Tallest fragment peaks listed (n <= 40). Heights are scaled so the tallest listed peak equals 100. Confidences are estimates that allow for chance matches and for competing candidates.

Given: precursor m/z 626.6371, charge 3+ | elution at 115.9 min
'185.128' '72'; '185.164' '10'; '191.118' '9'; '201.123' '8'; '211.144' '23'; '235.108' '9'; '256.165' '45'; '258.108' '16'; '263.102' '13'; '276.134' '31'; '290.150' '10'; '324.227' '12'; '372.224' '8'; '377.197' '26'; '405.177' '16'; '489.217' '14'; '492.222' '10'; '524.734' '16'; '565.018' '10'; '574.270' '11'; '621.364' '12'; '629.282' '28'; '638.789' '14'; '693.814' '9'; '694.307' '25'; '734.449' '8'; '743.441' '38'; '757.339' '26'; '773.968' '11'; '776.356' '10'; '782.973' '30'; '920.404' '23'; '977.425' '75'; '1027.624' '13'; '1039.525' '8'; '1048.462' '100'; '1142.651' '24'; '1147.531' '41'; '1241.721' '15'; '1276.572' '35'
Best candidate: ALAAFQEVAGYQHDMAR
P(correct): 99%
Error: +0.2 ppm
Explained intensity: 71%
Protein match: LipD protein, putative (CT2049, Q8KAV2)
Protein positions: 282-298
Taxon: Chlorobaculum tepidum
Measured neutral mass: 1876.889 Da
Order not shown by the fragments: A1-L2, F5-Q6, M15-R17
Ions assigned:
y3 377.197
y4 492.222
y5 629.282
y6 757.339
y7 920.404
y8 977.425
y8 2+ 489.217
y9 1048.462
y9 2+ 524.734
y10 1147.531
y10 2+ 574.270
y11 1276.572
y11 2+ 638.789
y13 2+ 776.356
b2 185.128
b3 256.165
y12-H2O 2+ 693.814
y12-NH3 2+ 694.307
int. QE 258.108
int. FQ 276.134
int. AAF 290.150
int. FQE 405.177

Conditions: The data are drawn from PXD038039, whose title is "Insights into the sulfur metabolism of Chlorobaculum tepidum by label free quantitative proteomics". The sample is from Chlorobaculum tepidum TLS. Recorded for this sample: material: whole cell lysate; time: 40 hours post incubation. The peptides result from digestion with trypsin. Note that fragmentation was by HCD.